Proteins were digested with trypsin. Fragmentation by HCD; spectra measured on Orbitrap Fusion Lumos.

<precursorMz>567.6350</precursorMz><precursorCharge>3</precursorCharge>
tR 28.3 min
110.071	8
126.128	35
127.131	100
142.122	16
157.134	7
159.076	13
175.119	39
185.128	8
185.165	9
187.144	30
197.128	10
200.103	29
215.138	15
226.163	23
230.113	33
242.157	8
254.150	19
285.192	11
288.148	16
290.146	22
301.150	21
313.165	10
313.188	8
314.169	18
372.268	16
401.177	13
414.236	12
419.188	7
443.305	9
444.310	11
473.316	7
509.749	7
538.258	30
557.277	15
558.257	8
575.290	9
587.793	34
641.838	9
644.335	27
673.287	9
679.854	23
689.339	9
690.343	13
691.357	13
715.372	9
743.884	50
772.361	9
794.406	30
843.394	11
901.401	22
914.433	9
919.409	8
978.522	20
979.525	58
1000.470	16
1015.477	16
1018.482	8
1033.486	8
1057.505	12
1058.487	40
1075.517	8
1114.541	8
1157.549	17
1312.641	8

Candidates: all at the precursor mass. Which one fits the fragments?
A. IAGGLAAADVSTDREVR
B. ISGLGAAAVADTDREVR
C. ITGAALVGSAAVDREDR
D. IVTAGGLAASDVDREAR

C, peptide ITGAALVGSAAVDREDR.

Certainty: 99%
Ions assigned:
175.12	y1
290.15	y2
419.19	y3
575.29	y4
288.15	y4^2
1018.48	y9
509.75	y9^2
1075.52	y10
538.26	y10^2
587.79	y11^2
644.34	y12^2
679.85	y13^2
715.37	y14^2
743.88	y15^2
794.41	y16^2
215.14	b2
414.24	b5
401.18	y3-H2O
557.28	y4-H2O
558.26	y4-NH3
673.29	y5-NH3
772.36	y6-NH3
843.39	y7-NH3
914.43	y8-NH3
1057.51	y10-H2O
1058.49	y10-NH3
1157.55	y11-NH3
197.13	b2-H2O
254.15	b3-H2O
187.14	a2
157.13	int AL-CO
159.08	int TG
185.13	int AL
200.10	int GAA
230.11	int TGA
301.15	int TGAA
313.19	int GAAL